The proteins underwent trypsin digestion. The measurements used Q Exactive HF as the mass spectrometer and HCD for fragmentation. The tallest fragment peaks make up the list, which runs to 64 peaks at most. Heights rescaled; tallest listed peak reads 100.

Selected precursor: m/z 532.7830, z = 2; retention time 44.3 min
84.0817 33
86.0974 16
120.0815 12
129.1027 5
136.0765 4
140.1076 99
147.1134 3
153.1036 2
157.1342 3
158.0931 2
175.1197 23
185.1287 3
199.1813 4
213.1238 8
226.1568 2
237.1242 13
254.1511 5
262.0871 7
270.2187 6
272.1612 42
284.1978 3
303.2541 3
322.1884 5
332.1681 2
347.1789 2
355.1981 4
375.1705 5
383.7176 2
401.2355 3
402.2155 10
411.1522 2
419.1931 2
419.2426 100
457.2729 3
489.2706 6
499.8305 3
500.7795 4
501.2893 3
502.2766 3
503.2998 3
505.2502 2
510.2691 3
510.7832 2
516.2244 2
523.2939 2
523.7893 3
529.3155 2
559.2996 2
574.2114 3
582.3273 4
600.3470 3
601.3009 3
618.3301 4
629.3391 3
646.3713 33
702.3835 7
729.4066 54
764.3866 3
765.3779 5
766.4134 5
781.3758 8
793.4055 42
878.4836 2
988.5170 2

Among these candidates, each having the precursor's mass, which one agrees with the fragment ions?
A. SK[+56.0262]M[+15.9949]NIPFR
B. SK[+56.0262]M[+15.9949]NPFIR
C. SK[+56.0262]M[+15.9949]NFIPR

SK[+56.0262]M[+15.9949]NIPFR, candidate A. Matched b and y ions stand at 8 for A, 6 for B and 6 for C.

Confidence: 90%
Ions assigned: immonium L/I (86.10), immonium F (120.08), y1-NH3 (158.09), y1 (175.12), b2-H2O (254.15), int(M[+15.9949]N) (262.09), b2 (272.16), y2 (322.19), int(K[+56.0262]M[+15.9949]) (332.17), b3-CH4SO (355.20), int(M[+15.9949]NI) (375.17), y3-NH3 (402.22), b3 (419.19), y3 (419.24), y7++ (489.27), b5-CH4SO (582.33), y5-NH3 (629.34), y5 (646.37), y6-CH4SO (729.41), y6 (793.41)